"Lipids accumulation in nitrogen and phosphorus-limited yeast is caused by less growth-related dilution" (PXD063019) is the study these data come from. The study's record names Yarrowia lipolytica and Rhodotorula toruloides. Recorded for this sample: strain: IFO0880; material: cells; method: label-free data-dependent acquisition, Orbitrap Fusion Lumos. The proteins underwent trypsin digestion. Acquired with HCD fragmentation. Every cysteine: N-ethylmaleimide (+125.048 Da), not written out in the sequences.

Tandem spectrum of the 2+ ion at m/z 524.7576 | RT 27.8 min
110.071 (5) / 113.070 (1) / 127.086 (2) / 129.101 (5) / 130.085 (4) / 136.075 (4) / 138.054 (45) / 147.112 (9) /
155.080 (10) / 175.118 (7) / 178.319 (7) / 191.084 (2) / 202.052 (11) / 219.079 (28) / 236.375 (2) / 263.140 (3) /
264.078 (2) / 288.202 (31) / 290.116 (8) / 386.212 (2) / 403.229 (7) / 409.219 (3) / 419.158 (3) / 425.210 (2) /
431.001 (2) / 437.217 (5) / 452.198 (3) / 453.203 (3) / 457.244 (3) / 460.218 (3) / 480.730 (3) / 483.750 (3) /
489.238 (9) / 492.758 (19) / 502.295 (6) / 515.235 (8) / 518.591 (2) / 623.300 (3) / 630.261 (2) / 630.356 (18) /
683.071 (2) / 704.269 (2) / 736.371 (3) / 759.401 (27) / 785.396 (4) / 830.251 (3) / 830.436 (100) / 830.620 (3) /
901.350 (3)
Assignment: AM(+15.99)AEQVDLR 99%
Molecular formula: C42H73N13O16S
Precursor error: -1.2 ppm
Explained intensity: 62%
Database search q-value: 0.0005
Measured neutral mass: 1047.501 Da
Fragment matches: 830.44 (y7); 288.20 (y2); 219.08 (b2); 759.40 (y6); 492.76 (prec-CH4SO(2+)); 630.36 (y5); 155.08 (b2-CH4SO); 489.24 (y8(2+)); 290.12 (b3); 403.23 (y3); 175.12 (y1); 502.30 (y4); 419.16 (b4); 191.08 (a2)